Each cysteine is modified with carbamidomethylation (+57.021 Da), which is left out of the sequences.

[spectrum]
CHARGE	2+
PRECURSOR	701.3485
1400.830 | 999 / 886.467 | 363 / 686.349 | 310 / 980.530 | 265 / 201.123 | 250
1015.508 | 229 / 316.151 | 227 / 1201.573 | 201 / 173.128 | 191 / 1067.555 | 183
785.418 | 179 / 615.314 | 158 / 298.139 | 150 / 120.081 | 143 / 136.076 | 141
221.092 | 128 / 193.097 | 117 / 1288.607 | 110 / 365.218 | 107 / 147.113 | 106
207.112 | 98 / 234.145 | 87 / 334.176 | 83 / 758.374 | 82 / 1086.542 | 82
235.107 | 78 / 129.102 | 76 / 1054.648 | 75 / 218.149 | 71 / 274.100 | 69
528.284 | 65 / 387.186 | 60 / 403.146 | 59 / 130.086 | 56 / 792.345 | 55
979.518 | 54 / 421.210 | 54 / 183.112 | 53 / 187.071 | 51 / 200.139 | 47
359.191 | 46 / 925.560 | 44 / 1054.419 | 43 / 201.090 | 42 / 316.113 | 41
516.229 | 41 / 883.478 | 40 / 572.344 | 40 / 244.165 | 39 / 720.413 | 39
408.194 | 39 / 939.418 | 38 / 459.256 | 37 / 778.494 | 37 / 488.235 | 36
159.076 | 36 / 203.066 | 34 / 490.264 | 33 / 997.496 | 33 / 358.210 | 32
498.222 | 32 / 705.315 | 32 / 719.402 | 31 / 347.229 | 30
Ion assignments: y1 +K = 147.11; y2 +A = 218.15; y3 +F = 365.22; y4 +Y = 528.28; y5 +S = 615.31; y6 +A = 686.35; y7 +V = 785.42; y8 +T = 886.47; y9 +E = 1015.51; y10 +A = 1086.54; y11 +D = 1201.57; y12 +S = 1288.61; b2 +LS = 201.12; b3 +D = 316.15; b4 +A = 387.19; b5 +E = 516.23; y1-H2O = 129.10; y1-NH3 = 130.09; y2-H2O = 200.14; y9-H2O = 997.50; b2-H2O = 183.11; b3-H2O = 298.14; b5-H2O = 498.22; a2 = 173.13; a4 = 359.19; a5 = 488.24; int AS = 159.08; int DA = 187.07; int SD = 203.07; int DAE = 316.11; int SDAE = 403.15; int VASY = 421.21; F immonium = 120.08; Y immonium = 136.08
Proposed sequence: LSDAETVASYFAK
Match probability: 0.99
Modified residues: none | Molecular formula: C63H96N14O22 | Matched intensity: 56% | Bond coverage: 12 of 12 | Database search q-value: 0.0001 | Observed mass: 1400.682 Da | Order taken from the database: none

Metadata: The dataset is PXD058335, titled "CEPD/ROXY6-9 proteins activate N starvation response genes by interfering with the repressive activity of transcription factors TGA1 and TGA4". The sample was sourced from Arabidopsis thaliana. Sample details: strain: Col-0; material: root; treatment: biotin 150 µM, 1 h; extract: streptavidin pull-down of biotinylated proteins. Protease for the digest: trypsin. The mass spectrometer used for acquisition was Q Exactive HF. Charge deconvolution was applied to those fragments whose charge was readable.